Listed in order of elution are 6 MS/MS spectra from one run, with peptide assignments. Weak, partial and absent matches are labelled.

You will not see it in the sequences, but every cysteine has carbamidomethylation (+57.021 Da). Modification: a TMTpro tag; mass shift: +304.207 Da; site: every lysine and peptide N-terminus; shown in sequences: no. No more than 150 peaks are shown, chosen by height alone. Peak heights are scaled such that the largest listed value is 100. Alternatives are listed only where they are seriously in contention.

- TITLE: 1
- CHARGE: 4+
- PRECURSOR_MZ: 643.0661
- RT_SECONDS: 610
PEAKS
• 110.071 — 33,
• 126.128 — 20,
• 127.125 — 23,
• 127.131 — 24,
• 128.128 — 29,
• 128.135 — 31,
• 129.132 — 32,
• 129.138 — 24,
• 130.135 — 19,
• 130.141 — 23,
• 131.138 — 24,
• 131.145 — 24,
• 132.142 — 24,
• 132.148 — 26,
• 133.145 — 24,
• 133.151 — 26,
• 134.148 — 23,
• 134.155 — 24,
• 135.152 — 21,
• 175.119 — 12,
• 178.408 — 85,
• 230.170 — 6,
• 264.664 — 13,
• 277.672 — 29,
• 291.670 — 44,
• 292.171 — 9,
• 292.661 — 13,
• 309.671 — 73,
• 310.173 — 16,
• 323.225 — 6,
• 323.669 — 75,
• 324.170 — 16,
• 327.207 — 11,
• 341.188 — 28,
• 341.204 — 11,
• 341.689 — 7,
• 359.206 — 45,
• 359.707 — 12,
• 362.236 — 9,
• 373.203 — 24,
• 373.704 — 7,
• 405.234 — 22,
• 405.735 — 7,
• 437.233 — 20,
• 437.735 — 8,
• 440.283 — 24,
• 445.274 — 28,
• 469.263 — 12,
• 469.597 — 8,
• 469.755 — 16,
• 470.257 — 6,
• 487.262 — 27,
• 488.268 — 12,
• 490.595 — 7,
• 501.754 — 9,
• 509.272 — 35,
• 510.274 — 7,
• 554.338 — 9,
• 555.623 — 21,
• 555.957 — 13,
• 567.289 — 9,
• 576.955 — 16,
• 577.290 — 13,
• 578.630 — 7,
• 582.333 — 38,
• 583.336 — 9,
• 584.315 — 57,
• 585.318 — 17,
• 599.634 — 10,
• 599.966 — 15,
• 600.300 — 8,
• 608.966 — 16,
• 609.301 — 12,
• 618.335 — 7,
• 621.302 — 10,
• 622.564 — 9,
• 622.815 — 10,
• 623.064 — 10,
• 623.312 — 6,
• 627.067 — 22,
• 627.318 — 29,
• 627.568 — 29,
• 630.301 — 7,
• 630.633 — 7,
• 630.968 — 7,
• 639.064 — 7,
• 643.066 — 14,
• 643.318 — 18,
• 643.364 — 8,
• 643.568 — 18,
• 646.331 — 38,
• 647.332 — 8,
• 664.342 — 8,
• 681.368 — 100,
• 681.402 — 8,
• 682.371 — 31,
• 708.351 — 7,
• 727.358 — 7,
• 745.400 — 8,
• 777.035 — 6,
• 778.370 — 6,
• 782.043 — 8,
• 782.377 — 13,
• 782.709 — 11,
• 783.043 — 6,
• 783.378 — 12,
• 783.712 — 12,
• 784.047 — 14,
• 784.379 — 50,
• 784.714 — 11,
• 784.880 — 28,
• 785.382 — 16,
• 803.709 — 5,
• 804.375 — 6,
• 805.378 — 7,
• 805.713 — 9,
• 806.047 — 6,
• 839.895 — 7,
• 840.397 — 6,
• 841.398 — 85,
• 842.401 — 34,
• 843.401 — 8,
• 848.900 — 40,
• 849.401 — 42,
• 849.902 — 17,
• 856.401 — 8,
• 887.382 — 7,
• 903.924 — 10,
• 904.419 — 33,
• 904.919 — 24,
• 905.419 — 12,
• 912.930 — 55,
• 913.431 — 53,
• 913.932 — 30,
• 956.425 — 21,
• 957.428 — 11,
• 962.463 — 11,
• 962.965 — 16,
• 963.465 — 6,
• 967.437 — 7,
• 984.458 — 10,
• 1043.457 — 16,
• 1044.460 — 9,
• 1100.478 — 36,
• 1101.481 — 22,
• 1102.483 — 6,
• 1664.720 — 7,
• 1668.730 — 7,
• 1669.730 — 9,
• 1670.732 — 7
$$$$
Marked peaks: no assignments
ID: unassigned

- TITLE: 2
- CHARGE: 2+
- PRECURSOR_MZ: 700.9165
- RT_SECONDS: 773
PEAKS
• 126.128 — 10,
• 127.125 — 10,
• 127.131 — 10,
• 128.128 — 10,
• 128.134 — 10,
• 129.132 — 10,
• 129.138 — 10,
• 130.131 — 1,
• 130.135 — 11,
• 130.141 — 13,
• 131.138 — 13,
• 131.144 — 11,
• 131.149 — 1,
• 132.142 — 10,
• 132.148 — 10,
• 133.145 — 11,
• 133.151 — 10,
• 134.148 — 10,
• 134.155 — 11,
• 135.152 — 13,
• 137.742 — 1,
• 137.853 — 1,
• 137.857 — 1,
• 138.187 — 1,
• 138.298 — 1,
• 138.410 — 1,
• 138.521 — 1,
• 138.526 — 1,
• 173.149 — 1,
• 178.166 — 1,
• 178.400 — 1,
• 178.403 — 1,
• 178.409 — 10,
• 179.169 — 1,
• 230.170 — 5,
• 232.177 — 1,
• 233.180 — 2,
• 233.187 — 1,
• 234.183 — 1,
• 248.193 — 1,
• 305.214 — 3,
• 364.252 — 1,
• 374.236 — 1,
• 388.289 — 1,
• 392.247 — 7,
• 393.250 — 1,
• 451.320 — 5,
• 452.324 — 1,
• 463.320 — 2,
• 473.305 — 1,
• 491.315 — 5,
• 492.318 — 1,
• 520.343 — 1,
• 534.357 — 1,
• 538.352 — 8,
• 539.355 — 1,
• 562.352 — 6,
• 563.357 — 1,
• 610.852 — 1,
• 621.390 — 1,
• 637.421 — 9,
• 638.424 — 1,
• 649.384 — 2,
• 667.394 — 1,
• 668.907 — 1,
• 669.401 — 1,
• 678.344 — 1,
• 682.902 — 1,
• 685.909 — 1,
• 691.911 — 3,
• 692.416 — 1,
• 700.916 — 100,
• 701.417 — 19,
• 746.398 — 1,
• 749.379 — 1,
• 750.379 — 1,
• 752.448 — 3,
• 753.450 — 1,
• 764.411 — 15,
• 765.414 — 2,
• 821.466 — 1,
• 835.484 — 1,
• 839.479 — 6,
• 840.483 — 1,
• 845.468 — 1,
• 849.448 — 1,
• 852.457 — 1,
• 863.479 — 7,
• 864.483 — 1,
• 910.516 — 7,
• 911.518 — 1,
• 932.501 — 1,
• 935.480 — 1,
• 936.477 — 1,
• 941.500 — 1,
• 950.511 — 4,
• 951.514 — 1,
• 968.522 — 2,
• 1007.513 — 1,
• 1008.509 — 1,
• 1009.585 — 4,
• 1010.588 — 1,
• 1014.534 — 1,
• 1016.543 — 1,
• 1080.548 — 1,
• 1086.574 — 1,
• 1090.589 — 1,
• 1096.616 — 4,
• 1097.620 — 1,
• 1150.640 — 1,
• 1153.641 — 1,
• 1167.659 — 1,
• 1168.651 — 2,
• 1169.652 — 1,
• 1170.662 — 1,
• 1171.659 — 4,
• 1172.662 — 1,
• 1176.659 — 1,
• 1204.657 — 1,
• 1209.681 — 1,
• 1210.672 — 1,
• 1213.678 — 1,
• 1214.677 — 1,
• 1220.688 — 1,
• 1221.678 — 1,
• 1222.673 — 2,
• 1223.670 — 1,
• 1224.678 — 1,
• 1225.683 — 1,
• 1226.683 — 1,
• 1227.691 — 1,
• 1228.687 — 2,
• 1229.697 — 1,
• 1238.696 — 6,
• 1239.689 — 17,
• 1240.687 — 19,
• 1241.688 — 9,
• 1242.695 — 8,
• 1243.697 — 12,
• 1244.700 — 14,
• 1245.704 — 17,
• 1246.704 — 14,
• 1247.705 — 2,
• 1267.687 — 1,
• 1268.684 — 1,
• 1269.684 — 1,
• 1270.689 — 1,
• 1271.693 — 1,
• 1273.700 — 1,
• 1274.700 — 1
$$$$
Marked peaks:
126.128 → reporter
127.125 → reporter
127.131 → reporter
128.128 → reporter
128.134 → reporter
129.132 → reporter
129.138 → reporter
130.131 → reporter
130.135 → reporter
130.141 → reporter
131.138 → reporter
131.144 → reporter
131.149 → reporter
132.142 → reporter
132.148 → reporter
133.145 → reporter
133.151 → reporter
134.148 → reporter
134.155 → reporter
135.152 → reporter
305.214 → whole tag
364.252 → a1
392.247 → b1
393.250 → b1 13C
451.320 → y1
452.324 → y1 13C
463.320 → a2
473.305 → b2-H2O
491.315 → b2
492.318 → b2 13C
520.343 → y2-H2O
534.357 → a3
538.352 → y2
539.355 → y2 13C
562.352 → b3
563.357 → b3 13C
621.390 → a4
649.384 → b4
691.911 → precursor-H2O^2
692.416 → precursor-H2O^2 13C
700.916 → precursor^2
701.417 → precursor^2 13C
752.448 → y4
753.450 → y4 13C
821.466 → y5-H2O
835.484 → a6
839.479 → y5
840.483 → y5 13C
845.468 → b6-H2O
863.479 → b6
864.483 → b6 13C
910.516 → y6
911.518 → y6 13C
932.501 → b7-H2O
950.511 → b7
951.514 → b7 13C
1009.585 → y7
1010.588 → y7 13C
ID: SVASVDSK, 30%; else SAVSDVSK, 15%; else something unlisted, 55%

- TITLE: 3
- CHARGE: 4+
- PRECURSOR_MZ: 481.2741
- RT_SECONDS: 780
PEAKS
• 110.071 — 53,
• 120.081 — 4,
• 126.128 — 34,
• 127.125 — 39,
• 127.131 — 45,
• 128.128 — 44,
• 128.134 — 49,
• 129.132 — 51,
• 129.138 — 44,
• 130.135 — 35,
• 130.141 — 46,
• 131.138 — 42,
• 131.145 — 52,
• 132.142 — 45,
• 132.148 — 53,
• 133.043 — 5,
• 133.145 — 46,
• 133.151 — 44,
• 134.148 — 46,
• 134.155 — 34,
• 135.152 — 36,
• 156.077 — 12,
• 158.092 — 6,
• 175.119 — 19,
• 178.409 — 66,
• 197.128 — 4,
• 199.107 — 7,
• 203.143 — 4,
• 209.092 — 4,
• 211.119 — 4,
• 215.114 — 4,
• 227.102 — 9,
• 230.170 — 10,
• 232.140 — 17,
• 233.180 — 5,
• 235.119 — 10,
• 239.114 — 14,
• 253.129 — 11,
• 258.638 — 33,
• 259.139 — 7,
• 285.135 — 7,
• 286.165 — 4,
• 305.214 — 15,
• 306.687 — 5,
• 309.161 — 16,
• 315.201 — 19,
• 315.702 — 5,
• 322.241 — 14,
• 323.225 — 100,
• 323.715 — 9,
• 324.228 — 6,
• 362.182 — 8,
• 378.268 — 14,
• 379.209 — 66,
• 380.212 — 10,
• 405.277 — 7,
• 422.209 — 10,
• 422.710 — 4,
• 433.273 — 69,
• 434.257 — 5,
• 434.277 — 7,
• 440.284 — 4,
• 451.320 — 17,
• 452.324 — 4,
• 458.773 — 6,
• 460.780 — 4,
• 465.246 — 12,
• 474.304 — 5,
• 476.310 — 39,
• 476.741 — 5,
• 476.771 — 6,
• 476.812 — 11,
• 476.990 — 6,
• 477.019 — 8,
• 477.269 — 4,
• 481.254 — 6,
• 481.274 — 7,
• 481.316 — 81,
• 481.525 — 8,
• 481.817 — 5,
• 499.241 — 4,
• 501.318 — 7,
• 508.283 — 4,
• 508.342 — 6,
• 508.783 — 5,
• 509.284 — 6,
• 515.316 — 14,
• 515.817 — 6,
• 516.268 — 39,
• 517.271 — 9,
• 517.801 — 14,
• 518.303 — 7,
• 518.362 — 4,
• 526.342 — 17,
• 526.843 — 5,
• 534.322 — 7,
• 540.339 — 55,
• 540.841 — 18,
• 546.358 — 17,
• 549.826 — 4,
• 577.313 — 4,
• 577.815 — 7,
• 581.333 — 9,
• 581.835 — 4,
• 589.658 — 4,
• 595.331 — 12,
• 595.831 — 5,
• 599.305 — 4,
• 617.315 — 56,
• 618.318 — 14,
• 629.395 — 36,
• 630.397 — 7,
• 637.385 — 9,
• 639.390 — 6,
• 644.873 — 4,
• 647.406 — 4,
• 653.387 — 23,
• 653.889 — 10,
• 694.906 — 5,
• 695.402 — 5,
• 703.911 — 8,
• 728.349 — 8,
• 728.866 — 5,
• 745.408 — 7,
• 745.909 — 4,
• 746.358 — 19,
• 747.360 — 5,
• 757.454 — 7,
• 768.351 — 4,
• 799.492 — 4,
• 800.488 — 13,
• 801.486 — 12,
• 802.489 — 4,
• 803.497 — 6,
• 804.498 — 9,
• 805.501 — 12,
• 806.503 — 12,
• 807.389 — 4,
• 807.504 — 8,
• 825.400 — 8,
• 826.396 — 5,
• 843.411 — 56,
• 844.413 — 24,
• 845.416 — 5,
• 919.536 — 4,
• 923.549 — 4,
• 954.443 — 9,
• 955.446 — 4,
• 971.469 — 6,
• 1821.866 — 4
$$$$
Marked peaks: no assignments
ID: no confident match

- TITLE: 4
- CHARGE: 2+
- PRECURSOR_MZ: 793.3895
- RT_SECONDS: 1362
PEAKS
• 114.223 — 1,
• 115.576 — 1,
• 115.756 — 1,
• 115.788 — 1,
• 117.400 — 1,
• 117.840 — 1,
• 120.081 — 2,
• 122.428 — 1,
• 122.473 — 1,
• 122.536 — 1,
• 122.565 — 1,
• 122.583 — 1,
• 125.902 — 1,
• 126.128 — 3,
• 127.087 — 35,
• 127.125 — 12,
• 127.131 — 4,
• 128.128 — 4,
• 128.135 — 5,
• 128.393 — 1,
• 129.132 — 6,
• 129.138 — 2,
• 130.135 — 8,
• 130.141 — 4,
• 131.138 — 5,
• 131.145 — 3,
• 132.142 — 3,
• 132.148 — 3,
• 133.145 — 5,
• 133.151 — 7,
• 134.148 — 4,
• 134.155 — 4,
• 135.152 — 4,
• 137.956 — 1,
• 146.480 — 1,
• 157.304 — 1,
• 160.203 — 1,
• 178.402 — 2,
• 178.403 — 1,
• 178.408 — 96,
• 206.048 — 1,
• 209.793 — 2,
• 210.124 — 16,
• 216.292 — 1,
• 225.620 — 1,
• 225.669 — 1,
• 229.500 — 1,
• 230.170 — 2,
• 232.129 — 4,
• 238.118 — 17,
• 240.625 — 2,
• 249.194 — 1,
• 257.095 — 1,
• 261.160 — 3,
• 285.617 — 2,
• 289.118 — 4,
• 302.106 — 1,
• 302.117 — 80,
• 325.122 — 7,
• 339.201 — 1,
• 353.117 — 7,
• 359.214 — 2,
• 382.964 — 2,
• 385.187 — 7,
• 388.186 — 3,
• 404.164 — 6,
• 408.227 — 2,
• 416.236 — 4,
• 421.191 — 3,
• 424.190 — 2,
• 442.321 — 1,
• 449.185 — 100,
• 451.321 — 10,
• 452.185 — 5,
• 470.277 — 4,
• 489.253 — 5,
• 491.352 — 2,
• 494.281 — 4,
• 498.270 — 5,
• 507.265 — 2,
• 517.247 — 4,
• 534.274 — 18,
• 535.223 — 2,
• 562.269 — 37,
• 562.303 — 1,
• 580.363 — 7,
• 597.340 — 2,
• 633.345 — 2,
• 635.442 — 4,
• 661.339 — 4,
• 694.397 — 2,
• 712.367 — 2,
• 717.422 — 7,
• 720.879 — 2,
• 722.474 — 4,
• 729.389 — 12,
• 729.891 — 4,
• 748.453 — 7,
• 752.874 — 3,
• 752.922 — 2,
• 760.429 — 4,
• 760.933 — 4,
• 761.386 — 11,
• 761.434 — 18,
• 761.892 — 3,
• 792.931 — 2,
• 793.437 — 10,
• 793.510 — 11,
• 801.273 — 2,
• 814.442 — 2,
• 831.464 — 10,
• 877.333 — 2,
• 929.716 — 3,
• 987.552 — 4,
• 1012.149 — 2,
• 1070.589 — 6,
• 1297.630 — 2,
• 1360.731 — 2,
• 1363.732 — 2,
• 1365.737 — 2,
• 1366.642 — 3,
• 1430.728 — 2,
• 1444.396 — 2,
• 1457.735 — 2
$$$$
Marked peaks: no assignments
ID: no reliable match

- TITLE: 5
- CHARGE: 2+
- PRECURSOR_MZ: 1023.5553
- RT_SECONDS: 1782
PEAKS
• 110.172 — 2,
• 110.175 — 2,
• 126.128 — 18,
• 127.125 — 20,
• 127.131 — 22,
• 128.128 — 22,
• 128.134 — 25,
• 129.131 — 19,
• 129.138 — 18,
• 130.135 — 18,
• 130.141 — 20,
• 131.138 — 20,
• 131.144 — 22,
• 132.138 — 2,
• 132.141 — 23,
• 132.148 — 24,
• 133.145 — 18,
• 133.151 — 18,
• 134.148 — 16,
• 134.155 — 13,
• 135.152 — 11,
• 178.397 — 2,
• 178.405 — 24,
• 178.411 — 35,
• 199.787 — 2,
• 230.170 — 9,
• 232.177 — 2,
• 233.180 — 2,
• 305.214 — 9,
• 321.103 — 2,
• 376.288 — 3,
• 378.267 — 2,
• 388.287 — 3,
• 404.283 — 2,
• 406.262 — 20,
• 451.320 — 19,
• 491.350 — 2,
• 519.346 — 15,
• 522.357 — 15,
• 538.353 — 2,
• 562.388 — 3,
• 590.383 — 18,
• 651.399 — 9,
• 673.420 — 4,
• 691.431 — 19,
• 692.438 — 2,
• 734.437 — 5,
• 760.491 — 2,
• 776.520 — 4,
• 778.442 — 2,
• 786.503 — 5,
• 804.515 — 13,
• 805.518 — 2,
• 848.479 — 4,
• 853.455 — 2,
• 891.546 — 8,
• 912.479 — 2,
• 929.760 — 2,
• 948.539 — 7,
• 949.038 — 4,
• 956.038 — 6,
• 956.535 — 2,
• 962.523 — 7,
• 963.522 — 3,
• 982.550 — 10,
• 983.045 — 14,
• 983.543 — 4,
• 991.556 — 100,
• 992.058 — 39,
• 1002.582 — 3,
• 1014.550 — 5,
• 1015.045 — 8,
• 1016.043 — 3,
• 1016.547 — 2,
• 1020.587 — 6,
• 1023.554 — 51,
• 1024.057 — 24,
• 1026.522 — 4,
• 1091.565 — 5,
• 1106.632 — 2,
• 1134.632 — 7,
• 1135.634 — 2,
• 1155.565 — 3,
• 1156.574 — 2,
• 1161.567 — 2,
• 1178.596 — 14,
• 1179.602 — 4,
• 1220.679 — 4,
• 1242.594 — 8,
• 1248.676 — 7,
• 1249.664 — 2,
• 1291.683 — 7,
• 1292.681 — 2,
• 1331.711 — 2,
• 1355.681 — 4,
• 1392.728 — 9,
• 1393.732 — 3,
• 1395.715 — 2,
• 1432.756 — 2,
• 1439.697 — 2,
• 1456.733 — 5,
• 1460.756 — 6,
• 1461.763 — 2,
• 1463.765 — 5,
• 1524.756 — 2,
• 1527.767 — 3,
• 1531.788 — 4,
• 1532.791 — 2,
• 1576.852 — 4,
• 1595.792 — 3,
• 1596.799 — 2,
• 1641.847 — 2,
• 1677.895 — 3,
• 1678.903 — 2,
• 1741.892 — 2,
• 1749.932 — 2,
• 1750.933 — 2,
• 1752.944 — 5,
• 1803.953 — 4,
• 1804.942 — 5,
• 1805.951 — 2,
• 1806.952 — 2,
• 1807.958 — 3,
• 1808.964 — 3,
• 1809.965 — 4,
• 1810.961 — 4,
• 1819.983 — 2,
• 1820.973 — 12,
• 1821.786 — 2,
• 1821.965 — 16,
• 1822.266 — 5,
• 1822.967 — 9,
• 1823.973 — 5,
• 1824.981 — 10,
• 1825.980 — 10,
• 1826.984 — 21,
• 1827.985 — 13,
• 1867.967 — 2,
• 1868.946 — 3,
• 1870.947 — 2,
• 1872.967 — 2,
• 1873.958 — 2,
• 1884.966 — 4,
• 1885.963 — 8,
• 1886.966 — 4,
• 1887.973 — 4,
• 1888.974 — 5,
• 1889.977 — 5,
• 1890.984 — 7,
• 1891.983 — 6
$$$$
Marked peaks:
126.128 → reporter
127.125 → reporter
127.131 → reporter
128.128 → reporter
128.134 → reporter
129.131 → reporter
129.138 → reporter
130.135 → reporter
130.141 → reporter
131.138 → reporter
131.144 → reporter
132.138 → reporter
132.141 → reporter
132.148 → reporter
133.145 → reporter
133.151 → reporter
134.148 → reporter
134.155 → reporter
135.152 → reporter
305.214 → whole tag
378.267 → a1
406.262 → b1
451.320 → y1
491.350 → a2
519.346 → b2
522.357 → y2
562.388 → a3
590.383 → b3
651.399 → y3
673.420 → b4-H2O
691.431 → b4
692.438 → b4 13C
734.437 → y4-CH4SO
776.520 → a5
786.503 → b5-H2O
804.515 → b5
805.518 → b5 13C
848.479 → y5-CH4SO
891.546 → b6
912.479 → y5
962.523 → y6-CH4SO
963.522 → y6-CH4SO 13C
991.556 → precursor-CH4SO^2
992.058 → precursor-CH4SO^2 13C
1002.582 → b7-H2O
1014.550 → precursor-H2O^2
1015.045 → precursor-NH3^2
1020.587 → b7
1023.554 → precursor^2
1024.057 → precursor^2 13C
1026.522 → y6
1091.565 → y7-CH4SO
1106.632 → a8
1134.632 → b8
1135.634 → b8 13C
1155.565 → y7
1156.574 → y7 13C
1178.596 → y8-CH4SO
1179.602 → y8-CH4SO 13C
1220.679 → a9
1242.594 → y8
1248.676 → b9
1291.683 → y9-CH4SO
1292.681 → y9-CH4SO 13C
1331.711 → b10-CH4SO
1355.681 → y9
1392.728 → y10-CH4SO
1393.732 → y10-CH4SO 13C
1395.715 → b10
1439.697 → y10-NH3
1456.733 → y10
1460.756 → b11-CH4SO
1461.763 → b11-CH4SO 13C
1463.765 → y11-CH4SO
1524.756 → b11
1527.767 → y11
1531.788 → b12-CH4SO
1532.791 → b12-CH4SO 13C
1576.852 → y12-CH4SO
1595.792 → b12
1596.799 → b12 13C
ID: TLATLSENNM[Oxidation]EAK, 99%
Mods: oxidation on M10
Molecular formula: C74[13C]14H150N18[15N]4O30S
Mass error: +0.0 ppm
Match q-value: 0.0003
Protein's organism: Homo sapiens

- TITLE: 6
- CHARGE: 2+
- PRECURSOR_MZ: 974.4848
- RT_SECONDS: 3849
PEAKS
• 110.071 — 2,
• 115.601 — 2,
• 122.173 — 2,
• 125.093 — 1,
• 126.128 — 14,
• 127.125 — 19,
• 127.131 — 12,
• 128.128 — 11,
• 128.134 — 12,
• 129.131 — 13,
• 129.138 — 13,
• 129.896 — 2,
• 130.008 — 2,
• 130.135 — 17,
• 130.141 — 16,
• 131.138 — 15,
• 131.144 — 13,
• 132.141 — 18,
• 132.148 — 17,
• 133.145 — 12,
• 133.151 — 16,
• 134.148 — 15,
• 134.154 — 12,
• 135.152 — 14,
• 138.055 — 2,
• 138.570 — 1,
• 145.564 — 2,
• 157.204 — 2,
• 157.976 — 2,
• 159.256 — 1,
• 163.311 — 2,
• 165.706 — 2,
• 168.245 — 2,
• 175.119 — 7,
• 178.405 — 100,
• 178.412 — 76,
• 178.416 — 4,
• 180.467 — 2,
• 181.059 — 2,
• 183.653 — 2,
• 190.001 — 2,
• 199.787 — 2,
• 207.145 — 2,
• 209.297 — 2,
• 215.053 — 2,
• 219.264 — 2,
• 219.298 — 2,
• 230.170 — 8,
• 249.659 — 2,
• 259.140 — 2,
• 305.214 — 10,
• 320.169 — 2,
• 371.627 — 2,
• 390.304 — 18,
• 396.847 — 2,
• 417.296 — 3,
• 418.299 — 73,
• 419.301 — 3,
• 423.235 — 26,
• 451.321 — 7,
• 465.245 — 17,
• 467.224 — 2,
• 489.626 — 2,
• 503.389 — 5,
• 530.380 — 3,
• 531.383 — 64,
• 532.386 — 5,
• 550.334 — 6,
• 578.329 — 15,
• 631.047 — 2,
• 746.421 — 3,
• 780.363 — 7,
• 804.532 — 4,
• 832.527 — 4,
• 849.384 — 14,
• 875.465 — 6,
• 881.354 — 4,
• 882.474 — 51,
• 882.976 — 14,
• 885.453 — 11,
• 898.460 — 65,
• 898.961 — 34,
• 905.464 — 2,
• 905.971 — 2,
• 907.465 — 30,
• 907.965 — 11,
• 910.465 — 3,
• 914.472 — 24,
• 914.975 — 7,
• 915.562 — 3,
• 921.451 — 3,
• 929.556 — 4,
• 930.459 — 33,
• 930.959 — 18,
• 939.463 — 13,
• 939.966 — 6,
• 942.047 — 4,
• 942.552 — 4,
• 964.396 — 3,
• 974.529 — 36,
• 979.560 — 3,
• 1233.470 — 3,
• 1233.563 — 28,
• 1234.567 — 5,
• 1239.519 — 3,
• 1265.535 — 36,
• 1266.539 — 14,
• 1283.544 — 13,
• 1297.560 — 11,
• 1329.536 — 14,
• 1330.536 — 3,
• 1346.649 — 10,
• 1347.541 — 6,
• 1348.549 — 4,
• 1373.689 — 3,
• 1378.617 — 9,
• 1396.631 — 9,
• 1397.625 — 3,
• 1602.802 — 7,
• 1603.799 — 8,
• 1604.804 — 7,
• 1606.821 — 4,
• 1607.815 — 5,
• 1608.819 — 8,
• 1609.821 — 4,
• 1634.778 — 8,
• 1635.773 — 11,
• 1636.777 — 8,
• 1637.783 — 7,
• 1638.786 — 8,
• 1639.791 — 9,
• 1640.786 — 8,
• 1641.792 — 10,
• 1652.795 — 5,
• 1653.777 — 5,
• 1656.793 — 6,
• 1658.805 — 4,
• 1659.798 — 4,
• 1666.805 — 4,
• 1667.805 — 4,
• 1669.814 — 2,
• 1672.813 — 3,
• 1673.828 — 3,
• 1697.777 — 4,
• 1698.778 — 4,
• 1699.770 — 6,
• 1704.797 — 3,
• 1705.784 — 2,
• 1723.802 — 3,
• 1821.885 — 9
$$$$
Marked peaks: no assignments
ID: no reliable match

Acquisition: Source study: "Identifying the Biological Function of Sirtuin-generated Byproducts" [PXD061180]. Origin (species): Homo sapiens. Experimental condition: strain: HCT116; material: cell lysate; extract: soluble fraction after 48-58 °C heat gradient; multiplexed treatments: water control, O-acetyl-ADP-ribose, ADP-ribose, nicotinamide, NAD, AMP (1 mM each). Cleaved with trypsin. Instrument = Orbitrap Fusion Lumos; fragmentation = HCD.